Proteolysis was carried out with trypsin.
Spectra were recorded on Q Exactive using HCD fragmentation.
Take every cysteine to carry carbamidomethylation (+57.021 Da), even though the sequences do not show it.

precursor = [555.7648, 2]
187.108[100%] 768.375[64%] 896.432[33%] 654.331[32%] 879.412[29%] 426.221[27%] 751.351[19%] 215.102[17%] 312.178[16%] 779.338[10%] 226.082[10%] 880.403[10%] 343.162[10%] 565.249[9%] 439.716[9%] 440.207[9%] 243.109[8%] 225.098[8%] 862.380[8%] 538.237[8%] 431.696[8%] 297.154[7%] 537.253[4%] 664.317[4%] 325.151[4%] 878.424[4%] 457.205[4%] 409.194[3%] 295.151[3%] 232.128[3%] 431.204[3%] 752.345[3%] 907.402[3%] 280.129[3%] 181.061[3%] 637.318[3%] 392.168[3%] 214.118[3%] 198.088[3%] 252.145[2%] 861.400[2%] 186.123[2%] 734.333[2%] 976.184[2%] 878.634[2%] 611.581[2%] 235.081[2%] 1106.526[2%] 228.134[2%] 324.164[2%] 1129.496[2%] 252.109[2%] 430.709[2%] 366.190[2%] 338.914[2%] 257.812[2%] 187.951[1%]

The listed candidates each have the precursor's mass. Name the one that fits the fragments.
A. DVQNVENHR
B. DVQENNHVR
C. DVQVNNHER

DVQNVENHR, labeled A.

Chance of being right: 0.90
Identified fragments: 312.178 y2 +HR; 426.221 y3 +N; 654.331 y5 +VE; 768.375 y6 +N; 896.432 y7 +Q; 215.102 b2 +DV; 343.162 b3 +Q; 457.205 b4 +N; 295.151 y2-NH3; 409.194 y3-NH3; 537.253 y4-H2O; 538.237 y4-NH3; 751.351 y6-NH3; 878.424 y7-H2O; 879.412 y7-NH3; 439.716 y7-H2O++; 440.207 y7-NH3++; 325.151 b3-H2O; 187.108 a2; 186.123 NV-CO internal; 214.118 NV internal; 228.134 VQ internal; 243.109 QN internal; 252.109 NH internal